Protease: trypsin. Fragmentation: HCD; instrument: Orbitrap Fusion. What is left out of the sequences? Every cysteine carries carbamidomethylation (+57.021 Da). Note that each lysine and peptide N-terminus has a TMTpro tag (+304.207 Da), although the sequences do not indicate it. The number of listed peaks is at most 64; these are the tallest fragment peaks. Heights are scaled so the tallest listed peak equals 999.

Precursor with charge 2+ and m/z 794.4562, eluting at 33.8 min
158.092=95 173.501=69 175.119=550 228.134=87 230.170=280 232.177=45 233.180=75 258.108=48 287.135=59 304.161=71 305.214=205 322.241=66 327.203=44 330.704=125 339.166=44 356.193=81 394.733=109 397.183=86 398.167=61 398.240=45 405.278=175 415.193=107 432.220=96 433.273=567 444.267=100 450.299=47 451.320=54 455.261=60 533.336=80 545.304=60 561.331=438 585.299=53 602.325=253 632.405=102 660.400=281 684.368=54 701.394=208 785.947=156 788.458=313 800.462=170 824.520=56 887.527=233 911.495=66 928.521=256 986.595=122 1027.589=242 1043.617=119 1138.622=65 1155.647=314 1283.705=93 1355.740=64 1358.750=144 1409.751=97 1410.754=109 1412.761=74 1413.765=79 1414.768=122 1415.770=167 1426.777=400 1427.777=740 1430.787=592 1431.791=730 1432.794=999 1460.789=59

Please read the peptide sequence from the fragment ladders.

Since the precursor at m/z 794.4562 has charge 2+, its neutral mass is 1586.898 Da.

Reading from the C-terminal end, the y series starts at water plus a proton (19.018):
y1 175.119: +156.101 = R
y2 304.161: +129.042 = E
y3 432.220: +128.059 = Q
y4 545.304: +113.084 = L/I
y5 602.325: +57.021 = G
y6 701.394: +99.069 = V
y7 800.462: +99.068 = V
y8 928.521: +128.059 = Q
y9 1027.589: +99.068 = V
y10 1155.647: +128.058 = Q
Going from the last y ion to the whole peptide (MH+): 432.26 = Q with the terminal +304.21

b series, N-terminal residue first, counted from a proton (1.007):
b1 433.273: +432.266 = Q with the terminal +304.21
b2 561.331: +128.058 = Q
b3 660.400: +99.069 = V
b4 788.458: +128.058 = Q
b5 887.527: +99.069 = V
b6 986.595: +99.068 = V
b7 1043.617: +57.022 = G

The peptide comes out as QQVQVVGLQER, calculated mass 1586.906 Da. Note that the steps do not separate L from I.

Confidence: firm
Assignments:
- 433.273: b1
- 175.119: y1
- 561.331: b2
- 1155.647: y10
- 788.458: b4
- 660.400: b3
- 928.521: y8
- 602.325: y5
- 1027.589: y9
- 887.527: b5
- 701.394: y6
- 305.214: intact tag
- 405.278: a1
- 800.462: y7
- 785.947: precursor-17^2
- 986.595: b6
- 1043.617: b7
- 415.193: y3-17
- 632.405: a3
- 432.220: y3
- 158.092: y1-17
- 228.134: int. QV
- 356.193: int. QVQ
- 533.336: a2
- 304.161: y2
- 911.495: y8-17
- 1138.622: y10-17
- 545.304: y4
- 455.261: int. QVQV
- 287.135: y2-17
- 684.368: y6-17
- 585.299: y5-17
- 258.108: int. QE
- 398.240: int. VGLQ
- 327.203: int. VQV